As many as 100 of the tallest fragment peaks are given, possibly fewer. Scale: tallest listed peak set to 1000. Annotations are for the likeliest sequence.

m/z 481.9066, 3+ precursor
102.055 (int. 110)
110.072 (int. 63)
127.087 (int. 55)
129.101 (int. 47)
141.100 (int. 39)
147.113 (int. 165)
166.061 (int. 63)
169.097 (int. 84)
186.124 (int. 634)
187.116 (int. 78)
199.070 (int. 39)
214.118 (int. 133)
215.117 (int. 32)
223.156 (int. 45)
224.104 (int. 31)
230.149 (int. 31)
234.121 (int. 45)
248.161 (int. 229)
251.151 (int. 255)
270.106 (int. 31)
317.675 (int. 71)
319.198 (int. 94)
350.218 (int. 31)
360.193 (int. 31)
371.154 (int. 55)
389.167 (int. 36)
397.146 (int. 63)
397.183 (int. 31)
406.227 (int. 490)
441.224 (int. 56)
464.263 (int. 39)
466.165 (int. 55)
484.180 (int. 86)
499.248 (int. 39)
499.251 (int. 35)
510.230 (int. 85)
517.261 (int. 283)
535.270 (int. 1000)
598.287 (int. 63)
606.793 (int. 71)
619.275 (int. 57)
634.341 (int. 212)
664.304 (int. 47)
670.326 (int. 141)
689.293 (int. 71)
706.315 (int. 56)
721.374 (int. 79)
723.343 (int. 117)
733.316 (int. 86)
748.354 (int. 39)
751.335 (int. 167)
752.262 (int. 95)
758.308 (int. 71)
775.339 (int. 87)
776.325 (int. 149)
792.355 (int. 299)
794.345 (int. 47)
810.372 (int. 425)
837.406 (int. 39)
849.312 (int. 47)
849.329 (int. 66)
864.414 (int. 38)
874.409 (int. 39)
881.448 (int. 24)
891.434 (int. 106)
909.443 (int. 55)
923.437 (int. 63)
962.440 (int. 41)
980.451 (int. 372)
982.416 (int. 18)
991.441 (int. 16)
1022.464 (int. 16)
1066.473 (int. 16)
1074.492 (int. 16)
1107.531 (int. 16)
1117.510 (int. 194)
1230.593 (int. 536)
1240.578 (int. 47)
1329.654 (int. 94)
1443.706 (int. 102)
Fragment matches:
y1+: 147.113
y2+: 248.161
y3+: 319.198
y4+: 406.227
y5+: 535.270
y6+: 634.341
y6++: 317.675
y7+: 721.374
y9+: 923.437
y10+: 980.451
y11+: 1117.510
y12+: 1230.593
y13+: 1329.654
b2+: 214.118
b4+: 464.263
b7+: 723.343
b8+: 810.372
b9+: 909.443
y1-H2O+: 129.101
y2-H2O+: 230.149
y5-H2O+: 517.261
y10-H2O+: 962.440
y12-H2O++: 606.793
b7-NH3+: 706.315
b8-H2O+: 792.355
b8-NH3++: 397.183
b9-H2O+: 891.434
a2+: 186.124
a9+: 881.448
precursor+: 1443.706
IH-CO internal: 223.156
IH internal: 251.151
VIH internal: 350.218
SDSV internal: 389.167
HGSD internal: 397.146
imm E: 102.055
imm H: 110.072
First choice: NVIHGSDSVESATK - 99%
Precursor error: -1.5 ppm
Share of listed intensity explained: 73%
Bonds covered: 12 of 13
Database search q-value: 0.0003
Protein: Nucleoside diphosphate kinase (LOC101511116, A0A1S2Z5A3)

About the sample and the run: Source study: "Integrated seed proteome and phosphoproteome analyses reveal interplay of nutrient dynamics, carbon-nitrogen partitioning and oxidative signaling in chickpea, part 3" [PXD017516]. The biological material was derived from Cicer arietinum. Protease used: trypsin. Acquisition was done on TripleTOF 6600.